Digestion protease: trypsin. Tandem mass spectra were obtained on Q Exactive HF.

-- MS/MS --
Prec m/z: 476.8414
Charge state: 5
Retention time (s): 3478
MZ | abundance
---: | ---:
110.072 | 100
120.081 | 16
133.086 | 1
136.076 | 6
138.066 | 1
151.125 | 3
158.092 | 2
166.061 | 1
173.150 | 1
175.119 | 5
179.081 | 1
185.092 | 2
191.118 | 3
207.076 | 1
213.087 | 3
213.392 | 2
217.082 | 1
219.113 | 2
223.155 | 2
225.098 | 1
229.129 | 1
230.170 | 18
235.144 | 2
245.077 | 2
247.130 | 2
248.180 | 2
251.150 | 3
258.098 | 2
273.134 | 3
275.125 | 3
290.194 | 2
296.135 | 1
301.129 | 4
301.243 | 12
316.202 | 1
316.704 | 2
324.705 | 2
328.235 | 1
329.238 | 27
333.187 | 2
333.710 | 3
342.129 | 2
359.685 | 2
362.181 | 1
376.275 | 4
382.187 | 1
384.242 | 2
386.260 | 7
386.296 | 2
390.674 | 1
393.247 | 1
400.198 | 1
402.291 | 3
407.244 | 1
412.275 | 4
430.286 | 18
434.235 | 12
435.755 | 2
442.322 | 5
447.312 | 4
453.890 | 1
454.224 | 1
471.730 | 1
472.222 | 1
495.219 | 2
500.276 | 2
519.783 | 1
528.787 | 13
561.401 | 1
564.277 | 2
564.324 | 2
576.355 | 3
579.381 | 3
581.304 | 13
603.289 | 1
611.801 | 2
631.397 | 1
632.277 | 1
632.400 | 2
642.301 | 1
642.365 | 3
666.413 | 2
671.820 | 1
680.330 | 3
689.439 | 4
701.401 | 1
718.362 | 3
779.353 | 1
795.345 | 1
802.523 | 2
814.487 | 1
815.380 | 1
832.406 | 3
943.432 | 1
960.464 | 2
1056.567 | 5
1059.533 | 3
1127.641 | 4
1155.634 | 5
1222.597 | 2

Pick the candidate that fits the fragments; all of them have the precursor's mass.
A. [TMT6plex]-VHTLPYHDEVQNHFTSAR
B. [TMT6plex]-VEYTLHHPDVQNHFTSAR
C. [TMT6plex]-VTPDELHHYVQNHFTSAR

Candidate C: [TMT6plex]-VTPDELHHYVQNHFTSAR.

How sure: 0.99
Peak annotations: 175.12 (y1) | 333.19 (y3) | 434.24 (y4) | 581.30 (y5) | 718.36 (y6) | 359.69 (y6²⁺) | 832.41 (y7) | 960.46 (y8) | 1059.53 (y9) | 1222.60 (y10) | 611.80 (y10²⁺) | 680.33 (y11²⁺) | 453.89 (y11³⁺) | 329.24 (b1) | 430.29 (b2) | 642.37 (b4) | 158.09 (y1-NH3) | 229.13 (y2-NH3) | 564.28 (y5-NH3) | 815.38 (y7-NH3) | 943.43 (y8-NH3) | 471.73 (y8-H2O²⁺) | 472.22 (y8-NH3²⁺) | 603.29 (y10-NH3²⁺) | 671.82 (y11-NH3²⁺) | 412.28 (b2-H2O) | 301.24 (a1) | 402.29 (a2) | 185.09 (int PD-CO) | 213.09 (int PD) | 217.08 (int DE-CO) | 223.16 (int LH-CO) | 245.08 (int DE) | 247.13 (int HH-CO) | 251.15 (int LH) | 273.13 (int HY-CO) | 275.13 (int HH) | 301.13 (int HY) | 342.13 (int PDE) | 400.20 (int HYV) | 495.22 (int DELH) | 110.07 (imm H) | 120.08 (imm F) | 136.08 (imm Y) | 230.17 (whole tag) | 454.22 (y11³⁺+i)